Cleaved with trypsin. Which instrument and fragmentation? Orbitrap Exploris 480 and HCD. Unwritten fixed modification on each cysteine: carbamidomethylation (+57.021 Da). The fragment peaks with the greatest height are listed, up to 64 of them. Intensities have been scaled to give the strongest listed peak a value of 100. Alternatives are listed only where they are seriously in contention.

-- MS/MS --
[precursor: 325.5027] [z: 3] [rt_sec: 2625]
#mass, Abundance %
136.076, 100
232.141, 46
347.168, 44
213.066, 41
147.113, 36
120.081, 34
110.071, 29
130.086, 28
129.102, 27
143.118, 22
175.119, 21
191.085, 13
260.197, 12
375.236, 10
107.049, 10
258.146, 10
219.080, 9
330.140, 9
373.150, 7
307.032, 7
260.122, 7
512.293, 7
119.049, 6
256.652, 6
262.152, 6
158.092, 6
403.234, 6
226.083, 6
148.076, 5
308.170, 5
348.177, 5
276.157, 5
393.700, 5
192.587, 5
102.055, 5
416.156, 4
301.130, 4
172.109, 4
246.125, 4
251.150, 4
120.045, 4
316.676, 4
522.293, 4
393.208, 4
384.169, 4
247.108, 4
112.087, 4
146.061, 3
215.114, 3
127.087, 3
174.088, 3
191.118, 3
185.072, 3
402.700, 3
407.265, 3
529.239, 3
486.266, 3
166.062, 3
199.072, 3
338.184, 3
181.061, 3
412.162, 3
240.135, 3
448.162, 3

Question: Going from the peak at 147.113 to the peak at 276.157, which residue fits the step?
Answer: That is a gap of 129.044, so it matches glutamate (E) (residue mass 129.043).

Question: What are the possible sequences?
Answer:
1. GLHYDIEK	0.95

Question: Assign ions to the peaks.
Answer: 136.076 [imm Y], 147.113 [y1+], 110.071 [imm H], 130.086 [y1-NH3+], 129.102 [y1-H2O+], 143.118 [a2+], 258.146 [y2-H2O+], 308.170 [b3+], 276.157 [y2+], 393.700 [y6-H2O++], 102.055 [imm E], 416.156 [int(HYD)], 402.700 [y6++], 529.239 [int(LHYD)]

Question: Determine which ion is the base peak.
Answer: The signal at m/z 136.076 is annotated imm Y: the immonium ion of tyrosine.

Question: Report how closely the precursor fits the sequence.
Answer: Calculated m/z: 325.5029; error: -0.6 ppm.

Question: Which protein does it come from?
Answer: 5'-nucleotidase domain-containing protein 3 (A0A8R2QRI5), residues 136 to 143 (other genes whose proteins hold it: 1).

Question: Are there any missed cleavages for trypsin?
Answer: No site was missed.